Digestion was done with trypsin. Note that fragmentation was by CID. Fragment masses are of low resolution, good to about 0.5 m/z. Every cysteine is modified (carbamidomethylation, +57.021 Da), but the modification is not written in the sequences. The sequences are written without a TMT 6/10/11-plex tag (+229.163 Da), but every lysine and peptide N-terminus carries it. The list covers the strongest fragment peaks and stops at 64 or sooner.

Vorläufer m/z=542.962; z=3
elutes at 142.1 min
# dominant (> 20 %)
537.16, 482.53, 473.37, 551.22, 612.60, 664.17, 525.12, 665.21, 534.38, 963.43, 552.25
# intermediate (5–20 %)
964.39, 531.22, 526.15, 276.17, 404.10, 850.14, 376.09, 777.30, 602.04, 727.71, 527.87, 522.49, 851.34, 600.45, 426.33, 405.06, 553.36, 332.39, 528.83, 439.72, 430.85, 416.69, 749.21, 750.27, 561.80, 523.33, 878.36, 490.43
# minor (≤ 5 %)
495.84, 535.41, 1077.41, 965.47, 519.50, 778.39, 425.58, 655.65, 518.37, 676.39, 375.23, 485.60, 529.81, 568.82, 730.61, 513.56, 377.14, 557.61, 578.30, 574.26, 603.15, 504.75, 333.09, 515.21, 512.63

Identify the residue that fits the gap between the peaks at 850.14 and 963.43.
Observed 113.29, residue mass 113.08, matched to leucine or isoleucine (L/I).

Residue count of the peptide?
Residue count: 11.

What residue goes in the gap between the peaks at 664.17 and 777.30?
The residue mass of leucine or isoleucine (L/I) is 113.08, which matches the gap of 113.13.

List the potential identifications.
1. EQDFTLIFQTR, probability 0.99

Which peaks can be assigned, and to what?
mz,ion
276.17,y2 or y4 2+
404.10,y3
439.72,y7 2+
473.37,b6-H2O 2+
482.53,b6 2+
537.16,prec-H2O 3+
551.22,y4
552.25,y4 isotope
574.26,a3
602.04,b3
603.15,b3 isotope
612.60,b8 2+
664.17,y5
749.21,b4
777.30,y6
778.39,y6 isotope
850.14,b5
878.36,y7
963.43,b6
964.39,b6 isotope

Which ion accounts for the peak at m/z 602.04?
Peak at m/z 602.04, assigned b3: the first 3 residues (EQD), charge 1+.